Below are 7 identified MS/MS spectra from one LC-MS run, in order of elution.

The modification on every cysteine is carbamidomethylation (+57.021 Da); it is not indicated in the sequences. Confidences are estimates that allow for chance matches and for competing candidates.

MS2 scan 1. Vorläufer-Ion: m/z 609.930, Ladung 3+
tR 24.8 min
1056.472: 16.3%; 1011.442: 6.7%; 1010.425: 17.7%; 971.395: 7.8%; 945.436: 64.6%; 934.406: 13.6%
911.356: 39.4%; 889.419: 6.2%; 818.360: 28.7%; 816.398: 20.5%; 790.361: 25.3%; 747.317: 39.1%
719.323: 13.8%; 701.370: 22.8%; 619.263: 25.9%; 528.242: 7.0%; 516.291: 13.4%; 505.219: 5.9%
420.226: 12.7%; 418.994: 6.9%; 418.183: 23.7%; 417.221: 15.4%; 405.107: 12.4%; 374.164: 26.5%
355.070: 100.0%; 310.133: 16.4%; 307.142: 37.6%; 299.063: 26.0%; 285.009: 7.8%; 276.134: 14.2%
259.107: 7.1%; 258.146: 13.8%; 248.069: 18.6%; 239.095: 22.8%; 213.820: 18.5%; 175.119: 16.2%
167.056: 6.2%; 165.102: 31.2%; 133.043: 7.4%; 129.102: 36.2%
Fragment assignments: 307.142 [y2] | 420.226 [y3] | 911.356 [y7] | 1010.425 [y8] | 418.183 [b3] | 505.219 [b4] | 619.263 [b5] | 310.133 [b5++] | 747.317 [b6] | 374.164 [b6++] | 818.360 [b7] | 129.102 [y1-H2O] | 719.323 [a6] | 790.361 [a7] | 258.146 [int(AVS)] | 405.107 [int(CED)] | 133.043 [imm(C(cam))]
Match: RTCSNQAVSCEDLCK (confident)
Further peaks fit a co-eluting peptide: FQEDNAVNQR [z=2] - 175.119 [y1] | 276.134 [b2] | 417.221 [y3] | 516.291 [y4] | 701.370 [y6] | 816.398 [y7] | 945.436 [y8]

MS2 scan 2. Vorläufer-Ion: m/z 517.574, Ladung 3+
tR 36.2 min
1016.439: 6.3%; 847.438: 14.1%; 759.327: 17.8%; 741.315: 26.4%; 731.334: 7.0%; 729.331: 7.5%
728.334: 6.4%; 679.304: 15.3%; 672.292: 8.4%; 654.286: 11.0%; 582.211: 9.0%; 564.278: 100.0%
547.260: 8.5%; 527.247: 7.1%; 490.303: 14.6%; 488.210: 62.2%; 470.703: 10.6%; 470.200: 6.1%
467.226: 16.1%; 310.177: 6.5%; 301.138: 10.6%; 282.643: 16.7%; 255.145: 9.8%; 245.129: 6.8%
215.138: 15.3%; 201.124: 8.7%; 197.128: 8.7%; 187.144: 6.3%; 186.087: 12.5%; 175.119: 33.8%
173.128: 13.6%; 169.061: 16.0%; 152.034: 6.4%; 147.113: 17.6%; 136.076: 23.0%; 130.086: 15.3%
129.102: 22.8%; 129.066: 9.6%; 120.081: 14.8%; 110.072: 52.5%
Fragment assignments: 175.119 [y1] | 467.226 [y3] | 564.278 [y4] | 282.643 [y4++] | 679.304 [y5] | 488.210 [b4] | 672.292 [b6] | 759.327 [b7] | 470.200 [b4-H2O] | 654.286 [b6-H2O] | 741.315 [b7-H2O] | 731.334 [a7] | 173.128 [int(SI-CO)] | 201.124 [int(SI)] | 136.076 [imm(Y)]
Match: TRDDPSSIDPYER (confident)

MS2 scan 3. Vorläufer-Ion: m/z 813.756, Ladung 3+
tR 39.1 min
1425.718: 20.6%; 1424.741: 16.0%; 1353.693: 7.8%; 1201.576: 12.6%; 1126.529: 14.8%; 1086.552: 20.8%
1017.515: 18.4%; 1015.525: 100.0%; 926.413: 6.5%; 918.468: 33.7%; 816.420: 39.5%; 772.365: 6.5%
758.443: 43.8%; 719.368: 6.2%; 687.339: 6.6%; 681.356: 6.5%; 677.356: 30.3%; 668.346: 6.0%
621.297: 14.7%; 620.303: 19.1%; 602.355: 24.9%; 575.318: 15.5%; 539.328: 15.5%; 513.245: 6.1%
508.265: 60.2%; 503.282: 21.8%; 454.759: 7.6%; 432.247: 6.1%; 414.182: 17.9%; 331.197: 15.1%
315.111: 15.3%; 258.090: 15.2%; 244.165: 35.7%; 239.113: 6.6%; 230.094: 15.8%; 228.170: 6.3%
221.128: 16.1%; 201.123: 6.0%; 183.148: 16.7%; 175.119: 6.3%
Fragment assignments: 244.165 [y2] | 331.197 [y3] | 432.247 [y4] | 503.282 [y5] | 602.355 [y6] | 758.443 [y8] | 918.468 [y9] | 1015.525 [y10] | 508.265 [y10++] | 1086.552 [y11] | 1201.576 [y12] | 687.339 [y14++] | 228.170 [b2] | 454.759 [b8++] | 1353.693 [b13] | 677.356 [b13++] | 1424.741 [b14] | 575.318 [b11-H2O++] | 668.346 [b13-H2O++] | 201.123 [int(VT)] | 230.094 [int(PC-CO)] | 239.113 [int(TH)] | 258.090 [int(PC)] | 315.111 [int(PCG)] | 414.182 [int(PCGV)] | 513.245 [int(PCGVV)]
Match: KVTVLTHETGTADAPCGVVATSPK (confident)

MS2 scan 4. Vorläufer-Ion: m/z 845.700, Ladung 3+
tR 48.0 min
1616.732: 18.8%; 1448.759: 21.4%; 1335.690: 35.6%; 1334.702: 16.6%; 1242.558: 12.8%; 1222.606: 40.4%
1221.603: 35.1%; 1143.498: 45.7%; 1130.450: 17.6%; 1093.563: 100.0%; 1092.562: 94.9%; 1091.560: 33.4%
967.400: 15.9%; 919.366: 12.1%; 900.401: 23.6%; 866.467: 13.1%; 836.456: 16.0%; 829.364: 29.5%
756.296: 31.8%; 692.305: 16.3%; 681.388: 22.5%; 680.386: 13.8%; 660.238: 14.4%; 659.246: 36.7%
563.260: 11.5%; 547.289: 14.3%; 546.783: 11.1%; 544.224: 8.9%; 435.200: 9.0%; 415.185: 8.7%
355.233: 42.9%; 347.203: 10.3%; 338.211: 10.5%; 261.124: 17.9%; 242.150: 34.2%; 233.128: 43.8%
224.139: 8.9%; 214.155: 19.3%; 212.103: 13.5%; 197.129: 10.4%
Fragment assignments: 435.200 [y3] | 563.260 [y4] | 692.305 [y5] | 829.364 [y6] | 415.185 [y6++] | 900.401 [y7] | 1143.498 [y9] | 1242.558 [y10] | 1616.732 [y13] | 261.124 [b2] | 919.366 [b8] | 1130.450 [b10] | 233.128 [a2] | 659.246 [int(PGTCQD)]
Match: YPPGTCQDPNYVGWAHEQCQK (confident)
Further peaks fit a co-eluting peptide: QLLIEPEGQPHVATR [z=2] - 242.150 [b2] | 347.203 [y3] | 355.233 [b3] | 680.386 [y6] | 1091.560 [y10]

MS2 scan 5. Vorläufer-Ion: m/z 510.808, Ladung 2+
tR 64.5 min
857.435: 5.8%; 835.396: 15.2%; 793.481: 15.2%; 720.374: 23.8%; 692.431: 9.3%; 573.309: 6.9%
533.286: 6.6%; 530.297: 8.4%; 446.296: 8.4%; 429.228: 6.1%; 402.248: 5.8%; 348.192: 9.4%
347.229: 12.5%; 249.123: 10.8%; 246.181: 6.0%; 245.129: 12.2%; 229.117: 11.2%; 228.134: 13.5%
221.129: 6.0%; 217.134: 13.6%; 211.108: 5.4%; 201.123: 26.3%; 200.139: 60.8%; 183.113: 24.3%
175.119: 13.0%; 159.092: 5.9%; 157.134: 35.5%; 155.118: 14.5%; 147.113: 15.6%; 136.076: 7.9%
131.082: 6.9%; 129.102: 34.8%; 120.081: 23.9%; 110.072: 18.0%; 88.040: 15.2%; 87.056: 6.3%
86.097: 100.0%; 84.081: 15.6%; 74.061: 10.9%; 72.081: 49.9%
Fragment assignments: 147.113 [y1] | 246.181 [y2] | 347.229 [y3] | 446.296 [y4] | 692.431 [y6] | 793.481 [y7] | 228.134 [b2] | 129.102 [y1-H2O] | 211.108 [b2-NH3] | 87.056 [a1] | 200.139 [a2] | 183.113 [int(VT-H2O)] | 201.123 [int(VT)] | 221.129 [int(TF-CO)] | 249.123 [int(TF)] | 348.192 [int(TFV)] | 72.081 [imm(V)] | 74.061 [imm(T)] | 84.081 [imm(K-NH3)] | 86.097 [imm(L/I)] | 120.081 [imm(F)]
Match: NLTFVVTVK (confident)

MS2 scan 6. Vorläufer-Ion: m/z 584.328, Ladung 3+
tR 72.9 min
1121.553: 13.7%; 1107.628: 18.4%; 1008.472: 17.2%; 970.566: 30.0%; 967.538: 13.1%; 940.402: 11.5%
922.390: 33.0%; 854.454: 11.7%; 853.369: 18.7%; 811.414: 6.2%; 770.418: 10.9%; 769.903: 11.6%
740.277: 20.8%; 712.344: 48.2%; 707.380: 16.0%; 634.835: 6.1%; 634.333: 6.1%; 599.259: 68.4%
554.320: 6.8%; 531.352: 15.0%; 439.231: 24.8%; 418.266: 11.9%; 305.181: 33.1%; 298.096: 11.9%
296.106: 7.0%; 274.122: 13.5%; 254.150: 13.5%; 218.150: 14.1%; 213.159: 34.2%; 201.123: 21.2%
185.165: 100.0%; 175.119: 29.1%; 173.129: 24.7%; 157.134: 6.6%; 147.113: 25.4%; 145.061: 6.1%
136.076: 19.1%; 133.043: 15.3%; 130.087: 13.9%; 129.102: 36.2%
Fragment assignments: 147.113 [y1] | 218.150 [y2] | 305.181 [y3] | 418.266 [y4] | 531.352 [y5] | 970.566 [y9] | 1107.628 [y10] | 554.320 [y10++] | 634.333 [y11++] | 769.903 [y14++] | 213.159 [b2] | 1121.553 [b10] | 129.102 [y1-H2O] | 130.087 [y1-NH3] | 201.123 [y2-NH3] | 185.165 [a2] | 274.122 [int(IC)] | 298.096 [int(CH)] | 133.043 [imm(C(cam))] | 634.835 [y11++ isotope]
Match: VLASICHGPWVLISAK (confident)
Further peaks fit a co-eluting peptide: DGDLSHDLSVLCYTR [z=3] - 175.119 [y1] | 439.231 [y3] | 599.259 [y4] | 712.344 [y5] | 811.414 [y6] | 853.369 [b8] | 940.402 [b9]

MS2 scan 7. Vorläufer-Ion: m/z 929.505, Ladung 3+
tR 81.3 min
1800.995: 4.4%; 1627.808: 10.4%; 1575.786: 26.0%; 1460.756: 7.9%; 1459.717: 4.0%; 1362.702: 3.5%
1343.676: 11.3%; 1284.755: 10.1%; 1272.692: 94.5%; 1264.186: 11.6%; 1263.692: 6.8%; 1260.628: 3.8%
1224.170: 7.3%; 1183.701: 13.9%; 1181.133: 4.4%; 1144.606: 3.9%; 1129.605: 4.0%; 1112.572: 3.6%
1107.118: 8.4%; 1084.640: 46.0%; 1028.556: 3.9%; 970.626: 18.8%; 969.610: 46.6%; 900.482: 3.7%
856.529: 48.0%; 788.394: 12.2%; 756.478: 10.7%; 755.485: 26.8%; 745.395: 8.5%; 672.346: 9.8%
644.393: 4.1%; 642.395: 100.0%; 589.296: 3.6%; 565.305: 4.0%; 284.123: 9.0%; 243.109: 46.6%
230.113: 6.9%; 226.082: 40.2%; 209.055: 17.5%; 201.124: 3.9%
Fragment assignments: 642.395 [y6] | 755.485 [y7] | 856.529 [y8] | 969.610 [y9] | 1084.640 [y10] | 1183.701 [y11] | 1284.755 [y12] | 1107.118 [y21++] | 1224.170 [y23++] | 1272.692 [y24++] | 243.109 [b2] | 1263.692 [y24-H2O++] | 1264.186 [y24-NH3++] | 226.082 [b2-NH3] | 1112.572 [b21-H2O++] | 201.124 [int(VT)] | 589.296 [int(PSFSGI)]
Match: NQPSFSGIRPSVTMTVDLTLPVSALR (probable)

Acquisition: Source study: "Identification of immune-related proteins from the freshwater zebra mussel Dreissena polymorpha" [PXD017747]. The sample was prepared from Dreissena polymorpha. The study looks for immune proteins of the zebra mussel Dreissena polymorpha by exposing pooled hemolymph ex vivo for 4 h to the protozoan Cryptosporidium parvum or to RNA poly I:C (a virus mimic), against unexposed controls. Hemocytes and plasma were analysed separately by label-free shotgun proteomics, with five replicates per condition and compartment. The digesting enzyme was trypsin. Run on Q Exactive HF.